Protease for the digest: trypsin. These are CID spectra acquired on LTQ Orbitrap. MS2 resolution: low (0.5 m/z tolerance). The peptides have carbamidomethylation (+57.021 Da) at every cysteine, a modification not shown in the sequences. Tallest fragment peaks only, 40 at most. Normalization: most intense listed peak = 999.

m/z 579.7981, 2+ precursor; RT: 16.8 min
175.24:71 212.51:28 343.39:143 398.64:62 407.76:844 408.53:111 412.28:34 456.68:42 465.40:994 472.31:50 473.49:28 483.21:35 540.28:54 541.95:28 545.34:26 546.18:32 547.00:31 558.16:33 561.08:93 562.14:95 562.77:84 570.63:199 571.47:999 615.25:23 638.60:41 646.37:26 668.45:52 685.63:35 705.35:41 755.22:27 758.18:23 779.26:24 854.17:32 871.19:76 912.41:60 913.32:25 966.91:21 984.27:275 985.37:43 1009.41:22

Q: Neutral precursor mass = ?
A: 1157.582 Da = 2 × (m/z − 1.00728).

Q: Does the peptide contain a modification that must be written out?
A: Nope.

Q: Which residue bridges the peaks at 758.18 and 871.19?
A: The match is leucine or isoleucine (L/I): gap 113.01, residue mass 113.08.

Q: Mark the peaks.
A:
y_8²⁺: 465.40
y_7²⁺: 407.76
b_9: 984.27
prec-H2O²⁺: 570.63
y_6²⁺: 343.39
b_8: 871.19
y_1: 175.24
y_8-NH3: 912.41
y_6-NH3: 668.45
y_4: 472.31
b_9 isotope: 985.37
y_6: 685.63
y_8-NH3 isotope: 913.32
b_7: 758.18

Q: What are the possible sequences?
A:
1. NDDEGRALLR [confident]

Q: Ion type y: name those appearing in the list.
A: y1, y4, y6, y7 and y8.

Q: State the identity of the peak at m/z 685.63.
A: Ion y_6 is the peak at m/z 685.63: the last 6 residues (GRALLR), charge 1+.

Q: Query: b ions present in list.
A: b7, b8 and b9.

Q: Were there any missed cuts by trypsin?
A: Cleavage was missed after R6, for a total of 1.